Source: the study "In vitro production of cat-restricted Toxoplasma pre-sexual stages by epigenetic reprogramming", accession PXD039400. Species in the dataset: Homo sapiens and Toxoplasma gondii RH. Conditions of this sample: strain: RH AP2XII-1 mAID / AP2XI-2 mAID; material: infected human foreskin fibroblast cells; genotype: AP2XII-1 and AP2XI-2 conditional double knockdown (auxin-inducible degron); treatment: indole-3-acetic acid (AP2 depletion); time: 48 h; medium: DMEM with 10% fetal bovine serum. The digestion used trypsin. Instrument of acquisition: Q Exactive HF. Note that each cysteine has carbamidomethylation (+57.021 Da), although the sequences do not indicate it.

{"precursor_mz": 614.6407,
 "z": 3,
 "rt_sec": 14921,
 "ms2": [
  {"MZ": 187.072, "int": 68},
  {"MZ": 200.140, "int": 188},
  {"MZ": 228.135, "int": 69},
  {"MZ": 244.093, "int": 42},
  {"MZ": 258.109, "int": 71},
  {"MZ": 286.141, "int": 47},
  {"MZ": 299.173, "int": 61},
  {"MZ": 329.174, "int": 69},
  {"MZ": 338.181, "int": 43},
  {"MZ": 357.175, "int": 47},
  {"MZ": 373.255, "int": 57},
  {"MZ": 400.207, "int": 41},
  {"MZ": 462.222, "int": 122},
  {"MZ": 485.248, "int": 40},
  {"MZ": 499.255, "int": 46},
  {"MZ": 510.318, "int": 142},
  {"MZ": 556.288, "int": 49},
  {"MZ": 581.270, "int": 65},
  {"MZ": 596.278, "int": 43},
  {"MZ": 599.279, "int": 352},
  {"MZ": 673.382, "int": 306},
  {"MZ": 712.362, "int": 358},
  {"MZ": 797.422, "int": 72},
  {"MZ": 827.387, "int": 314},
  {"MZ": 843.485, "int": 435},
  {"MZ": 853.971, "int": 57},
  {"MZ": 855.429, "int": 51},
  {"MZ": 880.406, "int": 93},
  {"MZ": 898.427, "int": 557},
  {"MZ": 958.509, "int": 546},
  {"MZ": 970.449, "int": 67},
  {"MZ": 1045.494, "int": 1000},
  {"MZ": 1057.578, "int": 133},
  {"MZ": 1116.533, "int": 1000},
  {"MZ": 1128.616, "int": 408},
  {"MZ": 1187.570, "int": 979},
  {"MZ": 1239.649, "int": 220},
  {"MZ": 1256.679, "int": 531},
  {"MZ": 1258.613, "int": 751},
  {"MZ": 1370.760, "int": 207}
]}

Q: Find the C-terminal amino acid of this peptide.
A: Lysine, K.

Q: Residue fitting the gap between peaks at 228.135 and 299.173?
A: The gap amounts to 71.038; the matching residue is alanine (A) at residue mass 71.037.

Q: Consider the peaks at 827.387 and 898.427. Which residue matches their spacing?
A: That is a gap of 71.040, so it matches alanine (A) (residue mass 71.037).

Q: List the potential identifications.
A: NLAGEVAAAFADIHGEEK (firm, 99%)

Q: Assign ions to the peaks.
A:
1045.49	y9
1116.53	y10
1187.57	y11
1258.61	y12
898.43	y8
712.36	y6
599.28	y5
827.39	y7
200.14	a2
462.22	y4
880.41	y8-H2O
797.42	b9
258.11	internal-AGE
228.14	b2
187.07	internal-GE
581.27	y5-H2O
299.17	b3
855.43	y17-H2O++
357.18	internal-AGEV
286.14	internal-GEV
338.18	b4-H2O

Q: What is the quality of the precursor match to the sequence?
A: The calculated m/z comes out at 614.6391, for an error of +2.6 ppm.